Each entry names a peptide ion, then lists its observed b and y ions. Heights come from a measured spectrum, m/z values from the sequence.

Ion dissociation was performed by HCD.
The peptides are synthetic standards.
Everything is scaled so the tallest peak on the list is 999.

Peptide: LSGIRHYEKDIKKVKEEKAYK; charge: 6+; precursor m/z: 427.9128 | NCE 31
994.5568 [97] y8
895.4883 [161] y7
767.3934 [193] y6
739.9325 [81] y12++
685.3846 [81] b17+++
638.3508 [113] y5
633.6910 [64] y15+++
625.8770 [387] y10++
600.3120 [210] b10++
579.3366 [48] y14+++
561.8295 [693] y9++
509.3082 [129] y4
497.7820 [274] y8++
493.6241 [32] y12+++
455.2818 [999] y11+++
448.2478 [161] y7++
417.5871 [145] y10+++
381.2133 [274] y3
374.8888 [32] y9+++
319.6790 [113] y5++
310.1761 [226] y2
258.1448 [64] b3
255.1577 [32] y4++
201.1234 [129] b2
191.1103 [32] y3++
147.1128 [354] y1

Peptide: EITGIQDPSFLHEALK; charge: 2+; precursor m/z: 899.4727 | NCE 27
1651.8326 [20] b15
1555.8115 [50] y14
1538.7485 [20] b14
1467.7114 [20] b13
1454.7638 [80] y13
1397.7423 [60] y12
1338.6688 [30] b12
1284.6583 [350] y11
1201.6100 [20] b11
1156.5997 [370] y10
1041.5728 [999] y9
944.5200 [20] y8
857.4880 [30] y7
778.4094 [340] y14++
757.3727 [100] b7
727.8856 [100] y13++
710.4196 [80] y6
699.3748 [40] y12++
642.8328 [80] y11++
642.3457 [30] b6
597.3355 [140] y5
521.2900 [40] y9++
514.2871 [150] b5
460.2766 [90] y4
401.2031 [320] b4
344.1816 [40] b3
331.2340 [70] y3
260.1969 [60] y2
243.1339 [130] b2
147.1128 [80] y1

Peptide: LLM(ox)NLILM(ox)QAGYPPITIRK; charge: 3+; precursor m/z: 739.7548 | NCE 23
1393.7218 [100] b12
1230.6584 [150] b11
1052.5865 [100] y18++
1044.6200 [250] y9
996.0445 [999] y17++
974.5413 [100] b8
922.5268 [549] y16++
865.5053 [200] y15++
827.5059 [50] b7
824.5353 [799] y7
808.9633 [849] y14++
752.4213 [549] y13++
714.4219 [250] b6
695.8792 [200] y12++
601.3378 [300] b5
517.3456 [50] y4
488.2537 [150] b4
412.7713 [899] y7++
374.2108 [150] b3
227.1754 [350] b2

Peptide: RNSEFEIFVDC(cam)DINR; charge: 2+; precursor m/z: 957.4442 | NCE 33
1757.7799 [76] y14
1739.7694 [45] b14
1643.7369 [61] y13
1625.7264 [30] b13
1556.7050 [45] y12
1512.6423 [424] b12
1427.6624 [121] y11
1397.6155 [15] b11
1280.5940 [76] y10
1237.5848 [651] b10
1151.5514 [151] y9
1122.5579 [121] b9
1038.4673 [166] y8
1023.4894 [136] b8
891.3989 [61] y7
876.4210 [212] b7
792.3305 [106] y6
763.3369 [272] b6
677.3035 [999] y5
634.2944 [45] b5
517.2729 [45] y4
512.2484 [30] b8++
487.2259 [197] b4
402.2459 [893] y3
358.1833 [30] b3
289.1619 [91] y2
271.1513 [61] b2
175.1190 [394] y1

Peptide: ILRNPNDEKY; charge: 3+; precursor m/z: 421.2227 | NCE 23
952.4847 [20] b8
765.3414 [10] y6
668.2886 [40] y5
574.7884 [999] y9++
554.2457 [180] y4
540.7935 [10] b9++
518.2463 [559] y8++
497.3195 [320] b4
439.2187 [90] y3
412.2247 [50] b7++
383.2765 [20] b3
383.1743 [310] y6++
354.7112 [60] b6++
310.1761 [40] y2
297.6897 [20] b5++
249.1634 [20] b4++
227.1754 [60] b2
182.0812 [70] y1

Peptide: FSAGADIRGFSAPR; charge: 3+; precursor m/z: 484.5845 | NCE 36
875.4370 [40] b9
652.8389 [549] y13++
634.3307 [210] y6
609.3229 [480] y12++
577.3093 [30] y5
573.8044 [230] y11++
545.2936 [30] y10++
509.7751 [40] y9++
452.2616 [999] y8++
430.2408 [50] y4
395.7196 [40] y7++
343.2088 [30] y3
272.1717 [50] y2
235.1077 [70] b2
175.1190 [100] y1

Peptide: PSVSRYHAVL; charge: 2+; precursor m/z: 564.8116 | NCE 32
1031.5632 [150] y9
944.5312 [100] y8
898.4530 [130] b8
845.4628 [90] y7
827.4158 [130] b7
758.4308 [20] y6
690.3569 [40] b6
527.2936 [40] b5
516.2853 [10] y9++
499.2643 [290] b9++
472.7693 [20] y8++
449.7301 [999] b8++
439.2664 [20] y4
414.2116 [440] b7++
284.1605 [30] b3
231.1703 [60] y2
185.0921 [70] b2
132.1019 [60] y1